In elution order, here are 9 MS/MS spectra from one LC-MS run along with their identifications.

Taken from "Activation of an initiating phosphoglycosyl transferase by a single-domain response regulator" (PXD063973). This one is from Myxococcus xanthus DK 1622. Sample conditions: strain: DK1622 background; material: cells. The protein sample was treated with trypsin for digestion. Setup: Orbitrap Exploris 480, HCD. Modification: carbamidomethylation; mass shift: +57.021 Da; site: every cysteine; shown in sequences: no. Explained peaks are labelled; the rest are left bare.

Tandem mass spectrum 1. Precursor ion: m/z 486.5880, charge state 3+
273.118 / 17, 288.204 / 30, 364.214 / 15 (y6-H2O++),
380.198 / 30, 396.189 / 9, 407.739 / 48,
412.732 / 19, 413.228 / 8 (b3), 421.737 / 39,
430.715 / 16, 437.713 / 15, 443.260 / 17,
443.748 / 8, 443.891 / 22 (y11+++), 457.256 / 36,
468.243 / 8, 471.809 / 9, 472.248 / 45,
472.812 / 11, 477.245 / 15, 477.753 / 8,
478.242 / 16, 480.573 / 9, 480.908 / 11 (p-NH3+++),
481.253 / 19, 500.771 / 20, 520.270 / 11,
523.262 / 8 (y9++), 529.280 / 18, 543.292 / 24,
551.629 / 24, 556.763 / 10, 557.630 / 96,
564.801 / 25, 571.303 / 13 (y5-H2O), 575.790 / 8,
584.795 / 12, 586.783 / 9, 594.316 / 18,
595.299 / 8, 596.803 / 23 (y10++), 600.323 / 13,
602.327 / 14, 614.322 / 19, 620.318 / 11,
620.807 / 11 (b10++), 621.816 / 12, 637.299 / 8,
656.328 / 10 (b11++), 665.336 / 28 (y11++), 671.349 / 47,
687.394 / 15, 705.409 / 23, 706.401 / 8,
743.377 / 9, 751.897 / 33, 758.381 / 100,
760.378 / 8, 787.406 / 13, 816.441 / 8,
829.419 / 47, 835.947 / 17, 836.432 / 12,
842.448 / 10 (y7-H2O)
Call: KHFGQDRELEAK
Posterior probability: 90%
Explained intensity: 12% | Protein: Transcription termination/antitermination protein NusA (nusA, Q1DAM8)

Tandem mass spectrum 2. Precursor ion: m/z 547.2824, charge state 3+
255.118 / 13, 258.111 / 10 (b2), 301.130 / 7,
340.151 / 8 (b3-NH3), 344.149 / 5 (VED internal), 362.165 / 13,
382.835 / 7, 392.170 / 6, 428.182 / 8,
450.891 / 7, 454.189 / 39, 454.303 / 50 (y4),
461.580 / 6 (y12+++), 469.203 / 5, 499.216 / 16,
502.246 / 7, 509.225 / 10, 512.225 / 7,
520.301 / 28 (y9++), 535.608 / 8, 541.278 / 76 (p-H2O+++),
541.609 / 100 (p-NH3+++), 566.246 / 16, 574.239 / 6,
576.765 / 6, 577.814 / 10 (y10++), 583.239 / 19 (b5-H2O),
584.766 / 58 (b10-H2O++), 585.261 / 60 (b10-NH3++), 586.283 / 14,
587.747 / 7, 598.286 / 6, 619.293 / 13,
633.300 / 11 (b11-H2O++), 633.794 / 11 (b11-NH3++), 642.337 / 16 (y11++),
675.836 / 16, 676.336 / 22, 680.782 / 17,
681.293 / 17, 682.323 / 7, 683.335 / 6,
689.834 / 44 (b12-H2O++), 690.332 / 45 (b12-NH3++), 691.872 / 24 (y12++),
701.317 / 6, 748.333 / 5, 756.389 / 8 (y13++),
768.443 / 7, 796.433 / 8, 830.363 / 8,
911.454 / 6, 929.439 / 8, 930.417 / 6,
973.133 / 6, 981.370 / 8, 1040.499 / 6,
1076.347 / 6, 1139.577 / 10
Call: QEVEDERKGDPIPK
Posterior probability: 90%
Explained intensity: 60% | Protein: Pyruvate dehydrogenase E1 component subunit alpha (pdhA, Q1D8Y8)

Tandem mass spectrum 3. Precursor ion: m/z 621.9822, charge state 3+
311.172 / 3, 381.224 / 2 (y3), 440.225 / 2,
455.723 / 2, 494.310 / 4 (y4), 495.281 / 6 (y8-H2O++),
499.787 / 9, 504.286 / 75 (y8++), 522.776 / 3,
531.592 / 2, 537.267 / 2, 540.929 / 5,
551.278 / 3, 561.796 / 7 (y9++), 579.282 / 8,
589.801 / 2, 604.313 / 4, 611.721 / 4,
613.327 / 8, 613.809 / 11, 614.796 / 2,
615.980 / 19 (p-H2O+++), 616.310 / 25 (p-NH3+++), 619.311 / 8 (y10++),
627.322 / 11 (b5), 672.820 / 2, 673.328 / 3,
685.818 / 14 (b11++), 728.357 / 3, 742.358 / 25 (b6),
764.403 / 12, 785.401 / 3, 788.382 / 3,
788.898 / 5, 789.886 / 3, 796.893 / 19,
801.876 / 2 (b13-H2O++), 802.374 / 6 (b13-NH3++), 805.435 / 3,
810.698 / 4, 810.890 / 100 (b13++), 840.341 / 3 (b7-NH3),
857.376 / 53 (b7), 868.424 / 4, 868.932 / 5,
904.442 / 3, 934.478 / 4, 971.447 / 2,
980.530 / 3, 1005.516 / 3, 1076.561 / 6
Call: RQQVDDDLRDEIHPK
Posterior probability: 90%
Explained intensity: 69% | Protein: ATP-dependent protease ATPase subunit HslU (hslU, Q1D801)

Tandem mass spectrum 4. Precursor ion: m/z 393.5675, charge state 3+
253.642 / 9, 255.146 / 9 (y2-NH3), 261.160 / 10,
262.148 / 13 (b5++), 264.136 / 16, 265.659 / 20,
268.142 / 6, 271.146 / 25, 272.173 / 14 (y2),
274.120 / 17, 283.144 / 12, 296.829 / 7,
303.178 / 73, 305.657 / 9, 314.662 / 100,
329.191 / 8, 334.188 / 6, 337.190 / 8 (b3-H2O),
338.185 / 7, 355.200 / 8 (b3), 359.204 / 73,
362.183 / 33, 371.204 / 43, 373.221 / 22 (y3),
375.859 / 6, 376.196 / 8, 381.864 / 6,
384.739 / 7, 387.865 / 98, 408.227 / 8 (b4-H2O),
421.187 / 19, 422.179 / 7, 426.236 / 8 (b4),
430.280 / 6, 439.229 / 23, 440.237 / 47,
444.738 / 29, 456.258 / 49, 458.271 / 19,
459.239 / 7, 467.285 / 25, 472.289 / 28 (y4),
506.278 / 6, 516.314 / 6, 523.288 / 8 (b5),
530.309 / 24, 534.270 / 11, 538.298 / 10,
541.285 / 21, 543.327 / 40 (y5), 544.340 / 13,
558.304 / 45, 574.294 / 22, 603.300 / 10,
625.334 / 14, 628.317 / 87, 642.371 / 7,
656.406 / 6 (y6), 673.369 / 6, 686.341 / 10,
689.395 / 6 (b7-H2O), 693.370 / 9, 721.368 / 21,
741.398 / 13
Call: EKPAPLAVTPR
Posterior probability: 90%
Explained intensity: 13% | Protein: DNA polymerase I (polA, Q1D7R1)

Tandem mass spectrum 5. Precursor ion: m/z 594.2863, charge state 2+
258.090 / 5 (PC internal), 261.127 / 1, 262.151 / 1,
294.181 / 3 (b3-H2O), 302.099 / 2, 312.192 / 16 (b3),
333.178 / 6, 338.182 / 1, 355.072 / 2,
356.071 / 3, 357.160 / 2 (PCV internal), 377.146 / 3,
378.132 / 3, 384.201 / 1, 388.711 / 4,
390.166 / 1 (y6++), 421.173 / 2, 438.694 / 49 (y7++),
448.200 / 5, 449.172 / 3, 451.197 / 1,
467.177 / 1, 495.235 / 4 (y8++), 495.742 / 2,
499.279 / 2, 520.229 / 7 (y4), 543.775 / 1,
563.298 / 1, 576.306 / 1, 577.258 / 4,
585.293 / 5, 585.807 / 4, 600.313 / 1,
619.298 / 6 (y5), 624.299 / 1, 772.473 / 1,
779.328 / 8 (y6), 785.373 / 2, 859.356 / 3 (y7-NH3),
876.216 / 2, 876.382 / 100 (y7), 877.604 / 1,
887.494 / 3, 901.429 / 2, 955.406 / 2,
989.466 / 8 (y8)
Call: TPIPCVACNR
Posterior probability: 99%
Explained intensity: 74% | Protein: tRNA-specific 2-thiouridylase MnmA (mnmA, Q1D6N0)

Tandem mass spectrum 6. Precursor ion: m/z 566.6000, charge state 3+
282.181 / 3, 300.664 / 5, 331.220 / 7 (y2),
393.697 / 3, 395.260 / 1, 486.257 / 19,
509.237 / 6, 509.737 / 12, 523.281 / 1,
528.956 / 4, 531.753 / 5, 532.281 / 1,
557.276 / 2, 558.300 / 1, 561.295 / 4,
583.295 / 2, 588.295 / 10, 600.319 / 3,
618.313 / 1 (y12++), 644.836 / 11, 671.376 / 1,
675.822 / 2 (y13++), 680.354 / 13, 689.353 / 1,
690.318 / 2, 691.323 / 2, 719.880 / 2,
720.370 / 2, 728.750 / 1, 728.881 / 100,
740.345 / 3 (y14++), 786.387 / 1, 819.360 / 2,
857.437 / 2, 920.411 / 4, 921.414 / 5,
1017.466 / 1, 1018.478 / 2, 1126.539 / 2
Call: AFEDAGYAGEALDGRR
Posterior probability: 90%
Explained intensity: 5% | Protein: Non-ribosomal peptide synthase/polyketide synthase Ta1 (MXAN_3935, Q1D5F8)
Another precursor seems to contribute: LPTEAEWER [z=2] - y5 690.32, y6 819.36, y7 920.41, y8 1017.47

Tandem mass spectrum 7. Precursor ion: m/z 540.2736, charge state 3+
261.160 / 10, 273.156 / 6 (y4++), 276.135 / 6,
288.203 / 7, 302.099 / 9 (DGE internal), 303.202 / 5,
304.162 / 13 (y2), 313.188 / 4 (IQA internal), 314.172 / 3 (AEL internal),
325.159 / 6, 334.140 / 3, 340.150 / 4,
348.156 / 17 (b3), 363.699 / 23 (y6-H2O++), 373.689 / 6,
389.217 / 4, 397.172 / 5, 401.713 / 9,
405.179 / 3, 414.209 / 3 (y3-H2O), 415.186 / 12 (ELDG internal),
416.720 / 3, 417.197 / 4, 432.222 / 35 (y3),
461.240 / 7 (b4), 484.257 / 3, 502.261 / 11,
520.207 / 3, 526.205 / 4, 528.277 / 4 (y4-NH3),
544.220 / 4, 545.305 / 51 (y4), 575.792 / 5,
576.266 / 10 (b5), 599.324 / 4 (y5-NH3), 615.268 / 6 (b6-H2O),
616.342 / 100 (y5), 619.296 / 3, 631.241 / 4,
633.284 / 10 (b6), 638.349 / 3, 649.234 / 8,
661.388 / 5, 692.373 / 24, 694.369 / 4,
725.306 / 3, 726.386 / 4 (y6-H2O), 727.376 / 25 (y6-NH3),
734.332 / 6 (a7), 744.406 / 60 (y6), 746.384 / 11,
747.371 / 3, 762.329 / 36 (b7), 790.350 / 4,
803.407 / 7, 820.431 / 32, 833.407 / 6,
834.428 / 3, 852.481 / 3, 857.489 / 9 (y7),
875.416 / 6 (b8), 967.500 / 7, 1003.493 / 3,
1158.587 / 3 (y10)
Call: FAELDGEIQALQER
Posterior probability: 99%
Explained intensity: 66% | Protein: Adventurous-gliding motility protein Z (aglZ, Q1D823)

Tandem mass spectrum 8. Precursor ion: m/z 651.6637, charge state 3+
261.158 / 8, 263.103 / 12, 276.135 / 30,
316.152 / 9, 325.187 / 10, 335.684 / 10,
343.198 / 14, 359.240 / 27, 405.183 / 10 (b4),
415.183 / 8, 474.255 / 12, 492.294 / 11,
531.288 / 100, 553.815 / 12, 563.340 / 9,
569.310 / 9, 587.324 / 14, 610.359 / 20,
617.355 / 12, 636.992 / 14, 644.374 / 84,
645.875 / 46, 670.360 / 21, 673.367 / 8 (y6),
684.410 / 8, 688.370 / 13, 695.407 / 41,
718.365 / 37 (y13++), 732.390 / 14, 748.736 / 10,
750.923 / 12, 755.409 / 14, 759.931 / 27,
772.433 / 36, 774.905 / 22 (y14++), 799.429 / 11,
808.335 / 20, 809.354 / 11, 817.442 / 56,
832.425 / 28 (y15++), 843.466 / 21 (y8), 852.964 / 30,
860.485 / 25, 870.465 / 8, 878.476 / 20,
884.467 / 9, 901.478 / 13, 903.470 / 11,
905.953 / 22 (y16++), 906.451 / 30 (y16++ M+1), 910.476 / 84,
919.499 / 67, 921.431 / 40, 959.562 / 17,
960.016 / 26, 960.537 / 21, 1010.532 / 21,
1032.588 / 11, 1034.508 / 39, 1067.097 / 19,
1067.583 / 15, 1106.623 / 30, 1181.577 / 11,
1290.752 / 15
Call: AAFDLSDFDKGLAELNAR
Posterior probability: 90%
Explained intensity: 12% | Protein: histidine kinase (cheA, Q1D353)
Another precursor seems to contribute: AKESYNDLIFQLGDLAR [z=3] - y3 359.24, y5 531.29, y6 644.37, y7 772.43, y8 919.50, b8 921.43, y9 1032.59

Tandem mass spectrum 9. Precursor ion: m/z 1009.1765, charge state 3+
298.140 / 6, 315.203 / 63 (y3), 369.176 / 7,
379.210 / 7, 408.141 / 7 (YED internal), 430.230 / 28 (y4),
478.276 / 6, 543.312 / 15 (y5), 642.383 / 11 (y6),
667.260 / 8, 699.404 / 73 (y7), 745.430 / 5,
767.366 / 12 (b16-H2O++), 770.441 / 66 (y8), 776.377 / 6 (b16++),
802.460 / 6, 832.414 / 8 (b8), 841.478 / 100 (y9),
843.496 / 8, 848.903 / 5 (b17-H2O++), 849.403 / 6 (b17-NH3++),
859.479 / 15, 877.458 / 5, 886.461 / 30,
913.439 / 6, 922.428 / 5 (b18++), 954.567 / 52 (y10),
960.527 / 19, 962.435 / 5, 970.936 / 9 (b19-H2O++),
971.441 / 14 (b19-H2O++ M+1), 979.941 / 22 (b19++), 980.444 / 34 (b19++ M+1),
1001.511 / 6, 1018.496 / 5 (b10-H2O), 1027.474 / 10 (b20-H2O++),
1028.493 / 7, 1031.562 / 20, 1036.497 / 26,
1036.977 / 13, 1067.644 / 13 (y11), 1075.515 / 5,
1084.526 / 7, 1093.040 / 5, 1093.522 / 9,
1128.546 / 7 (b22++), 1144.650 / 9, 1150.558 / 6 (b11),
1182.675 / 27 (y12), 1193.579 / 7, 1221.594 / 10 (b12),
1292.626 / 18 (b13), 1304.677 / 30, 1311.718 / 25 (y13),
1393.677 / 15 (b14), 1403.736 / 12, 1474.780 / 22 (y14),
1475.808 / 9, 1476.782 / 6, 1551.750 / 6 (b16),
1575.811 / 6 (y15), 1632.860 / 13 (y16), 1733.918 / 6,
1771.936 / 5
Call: VKESSGPFGFNAATGTYEDLLAAGVIDPAK
Posterior probability: 99%
Explained intensity: 69% | Protein: Chaperonin GroEL 2 (groEL2, Q1D2S1)